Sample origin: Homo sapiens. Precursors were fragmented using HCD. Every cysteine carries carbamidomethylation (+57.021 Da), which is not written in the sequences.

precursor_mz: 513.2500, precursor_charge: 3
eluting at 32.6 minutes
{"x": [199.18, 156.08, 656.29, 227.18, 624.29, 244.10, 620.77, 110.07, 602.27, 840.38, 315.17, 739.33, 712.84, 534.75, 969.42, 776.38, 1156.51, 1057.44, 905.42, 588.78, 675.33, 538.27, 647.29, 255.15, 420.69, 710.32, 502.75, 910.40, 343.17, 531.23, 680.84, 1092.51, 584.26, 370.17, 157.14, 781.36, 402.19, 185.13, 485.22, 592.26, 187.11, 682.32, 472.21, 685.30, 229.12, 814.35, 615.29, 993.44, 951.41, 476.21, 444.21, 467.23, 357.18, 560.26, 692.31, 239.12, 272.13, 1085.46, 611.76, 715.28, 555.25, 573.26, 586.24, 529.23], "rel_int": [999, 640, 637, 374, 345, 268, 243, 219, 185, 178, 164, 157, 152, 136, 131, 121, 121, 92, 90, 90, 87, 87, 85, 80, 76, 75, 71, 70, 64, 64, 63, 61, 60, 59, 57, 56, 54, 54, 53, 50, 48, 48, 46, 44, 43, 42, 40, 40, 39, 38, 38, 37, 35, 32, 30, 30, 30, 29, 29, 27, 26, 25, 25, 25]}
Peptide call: ILAGDVETHAEM(+15.99)VH
Posterior probability: 99%
Mods: oxidation on M12
Elemental formula: C65H104N18O23S
Theoretical neutral mass: 1536.7242 Da
Mass error: +2.6 ppm
Matched intensity: 84%
Cleavages seen: 13 of 13
Source protein: Adenylyl cyclase-associated protein 2 (CAP2, P40123)
Residues: 66-79
Peak annotations:
immonium H	110.07
y1	156.08
int(LA-28)	157.14
int(LA)	185.13
a2	199.18
b2	227.18
int(VE)	229.12
int(TH)	239.12
int(AGD)	244.10
y2	255.15
int(GDV)	272.13
int(AGDV)	343.17
int(LAGD)	357.18
y6^2	370.17
y3	402.19
y7^2	420.69
y4-64	467.23
y8-18^2	476.21
y8^2	485.22
y9-64^2	502.75
y4	531.23
y9^2	534.75
y5-64	538.27
y10-64^2	560.26
y5-18	584.26
y11-64^2	588.78
y10^2	592.26
y5	602.27
y11-18^2	611.76
y11^2	620.77
y12-64^2	624.29
y12-18^2	647.29
y12^2	656.29
y6-64	675.33
y13-64^2	680.84
y13^2	712.84
y6	739.33
y7-64	776.38
y7	840.38
y8-64	905.42
y8-18	951.41
y8	969.42